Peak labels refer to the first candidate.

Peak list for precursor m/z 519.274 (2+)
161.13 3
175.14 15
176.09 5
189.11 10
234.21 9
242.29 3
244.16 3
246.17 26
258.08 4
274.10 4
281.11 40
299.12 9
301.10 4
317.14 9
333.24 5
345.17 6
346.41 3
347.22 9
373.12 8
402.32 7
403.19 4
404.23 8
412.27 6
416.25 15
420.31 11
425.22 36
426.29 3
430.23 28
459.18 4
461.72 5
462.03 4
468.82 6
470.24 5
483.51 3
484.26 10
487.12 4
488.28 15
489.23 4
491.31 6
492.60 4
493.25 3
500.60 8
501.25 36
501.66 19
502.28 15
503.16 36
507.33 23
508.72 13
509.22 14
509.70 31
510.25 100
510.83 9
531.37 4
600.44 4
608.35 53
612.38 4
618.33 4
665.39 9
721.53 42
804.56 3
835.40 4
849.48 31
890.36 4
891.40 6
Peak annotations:
* 234.21 = y2 +SK
* 333.24 = y3 +V
* 420.31 = y4 +S
* 507.33 = y5 +S
* 608.35 = y6 +T
* 721.53 = y7 +L
* 849.48 = y8 +Q
* 425.22 = y8^2
* 468.82 = y9^2 +S
* 189.11 = b2 +TS
* 317.14 = b3 +Q
* 430.23 = b4 +L
* 531.37 = b5 +T
* 618.33 = b6 +S
* 804.56 = b8 +SV
* 891.40 = b9 +S
* 416.25 = y8-H2O^2
* 299.12 = b3-H2O
* 412.27 = b4-H2O
* 161.13 = a2
* 510.25 = parent-H2O^2
What it could be:
- TSQLTSSVSK	99%
Chemical formula: C42H76N12O18
Calculated mass: 1036.5401 Da
Matched intensity: 49%
Cleavages seen: 9 of 9
Precursor neutral mass: 1036.533 Da

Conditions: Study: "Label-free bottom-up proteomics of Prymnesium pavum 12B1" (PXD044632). Sample species: Prymnesium parvum. The sample: strain: 12B1; material: lyophilized cell pellet; extract: tryptic peptides (urea/SDS lysate). Enzymatic digestion was performed using trypsin. Mass spectrometer: Orbitrap Fusion. Fragmentation method: CID. MS2 resolution: low (0.5 m/z tolerance).